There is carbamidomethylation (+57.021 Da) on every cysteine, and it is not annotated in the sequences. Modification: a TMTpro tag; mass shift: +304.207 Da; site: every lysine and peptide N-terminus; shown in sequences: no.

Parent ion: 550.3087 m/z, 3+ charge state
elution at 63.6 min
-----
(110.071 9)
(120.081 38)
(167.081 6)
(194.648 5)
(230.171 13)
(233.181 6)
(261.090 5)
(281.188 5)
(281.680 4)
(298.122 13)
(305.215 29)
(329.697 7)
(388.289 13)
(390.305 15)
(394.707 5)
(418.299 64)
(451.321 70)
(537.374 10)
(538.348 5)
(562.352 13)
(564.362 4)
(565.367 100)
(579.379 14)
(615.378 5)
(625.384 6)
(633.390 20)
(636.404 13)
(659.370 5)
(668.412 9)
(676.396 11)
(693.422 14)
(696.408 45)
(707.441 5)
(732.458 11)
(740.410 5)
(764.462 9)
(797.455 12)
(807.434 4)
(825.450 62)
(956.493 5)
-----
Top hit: LFMEMNQK
Assignment confidence: 99%
Chemical formula: C61[13C]14H123N13[15N]4O19S2
Intensity explained: 76%
Bonds covered: 7 of 7
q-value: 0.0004
Ion assignments:
| m/z | ion |
|---|---|
| 451.321 | y1 |
| 579.379 | y2 |
| 693.422 | y3 |
| 418.299 | b1 |
| 565.367 | b2 |
| 696.408 | b3 |
| 825.450 | b4 |
| 956.493 | b5 |
| 562.352 | y2-NH3 |
| 281.680 | y2-NH3++ |
| 676.396 | y3-NH3 |
| 807.434 | b4-H2O |
| 390.305 | a1 |
| 537.374 | a2 |
| 668.412 | a3 |
| 797.455 | a4 |
| 261.090 | internal-ME |
| 120.081 | F immonium |
| 305.215 | tag ion |

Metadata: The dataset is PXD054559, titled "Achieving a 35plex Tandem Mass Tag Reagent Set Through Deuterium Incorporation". Organism: Homo sapiens. Experimental condition: material: cells. Protein cleavage by trypsin. Fragmentation mode: HCD.